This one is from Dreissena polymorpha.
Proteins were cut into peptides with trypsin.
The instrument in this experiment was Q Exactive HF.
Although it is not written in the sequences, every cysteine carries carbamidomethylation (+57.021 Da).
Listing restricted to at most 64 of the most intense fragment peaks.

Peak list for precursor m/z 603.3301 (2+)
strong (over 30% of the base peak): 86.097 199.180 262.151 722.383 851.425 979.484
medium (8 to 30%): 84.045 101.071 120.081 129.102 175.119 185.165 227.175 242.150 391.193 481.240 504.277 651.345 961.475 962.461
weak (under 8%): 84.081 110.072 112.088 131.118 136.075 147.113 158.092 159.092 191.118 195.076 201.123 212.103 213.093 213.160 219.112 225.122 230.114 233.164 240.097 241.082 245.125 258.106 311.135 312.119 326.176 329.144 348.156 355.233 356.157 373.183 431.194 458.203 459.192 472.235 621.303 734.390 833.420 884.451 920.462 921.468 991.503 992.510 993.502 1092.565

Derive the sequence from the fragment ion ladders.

Precursor (2+) at m/z 603.3301: neutral mass 1204.646 Da.

y series | from C-terminus | start H2O + H+ (19.018):
y1 175.119: +156.101 = R
y2 262.151: +87.032 = S
y3 391.193: +129.042 = E
y4 504.277: +113.084 = L/I
y5 651.345: +147.068 = F
y6 722.383: +71.038 = A
y7 851.425: +129.042 = E
y8 979.484: +128.059 = Q
y9 1092.565: +113.081 = L/I
End of the y ladder to MH+: 113.09 = L/I

Stepping through the b ions from the N-terminus, beginning from a proton (1.007):
b2 227.175: +226.168 = possibly L/I + L/I
b3 355.233: +128.058 = Q

The matched peptide is LIQEAFLESR, calculated mass 1204.645 Da. The mass differences alone cannot distinguish L from I.

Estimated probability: 99%
Fragment matches: 175.119 [y1], 262.151 [y2], 391.193 [y3], 504.277 [y4], 651.345 [y5], 326.176 [y5^2+], 722.383 [y6], 851.425 [y7], 979.484 [y8], 1092.565 [y9], 227.175 [b2], 355.233 [b3], 158.092 [y1-17], 245.125 [y2-17], 373.183 [y3-18], 833.420 [y7-18], 961.475 [y8-18], 962.461 [y8-17], 481.240 [y8-18^2+], 199.180 [a2], 191.118 [AF-28 internal], 219.112 [AF internal], 230.114 [QE-28 internal], 240.097 [QE-18 internal], 242.150 [IQ internal], 258.106 [QE internal], 311.135 [QEA-18 internal], 329.144 [QEA internal], 348.156 [EAF internal], 84.045 [imm. E-18], 86.097 [imm. L/I], 101.071 [imm. Q], 112.088 [imm. R-17], 120.081 [imm. F]